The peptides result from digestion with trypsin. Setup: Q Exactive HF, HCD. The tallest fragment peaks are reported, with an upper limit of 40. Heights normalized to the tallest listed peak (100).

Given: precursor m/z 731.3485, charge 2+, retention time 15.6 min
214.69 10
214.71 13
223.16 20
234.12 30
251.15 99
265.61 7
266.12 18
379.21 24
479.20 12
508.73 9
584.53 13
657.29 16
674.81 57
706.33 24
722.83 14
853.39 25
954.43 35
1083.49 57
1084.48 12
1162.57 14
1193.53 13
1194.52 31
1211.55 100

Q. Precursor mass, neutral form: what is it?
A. In daltons, 1460.682, from (m/z − 1.00728) × 2.

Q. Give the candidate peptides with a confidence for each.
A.
* IHQETFGK[+42.0106]SGC[+57.0215]R [0.99]

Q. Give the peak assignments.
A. a2 (223.16) | b2 (251.15) | int. HQ (266.12) | b3 (379.21) | y4 (479.20) | y11(2+) (674.81) | y6 (706.33) | prec-17(2+) (722.83) | y7 (853.39) | y8 (954.43) | y9 (1083.49) | y10-18 (1193.53) | y10-17 (1194.52) | y10 (1211.55)

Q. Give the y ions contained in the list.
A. y4, y6, y7, y8, y9, y10 and y11.

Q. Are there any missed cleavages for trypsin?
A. Count: 0.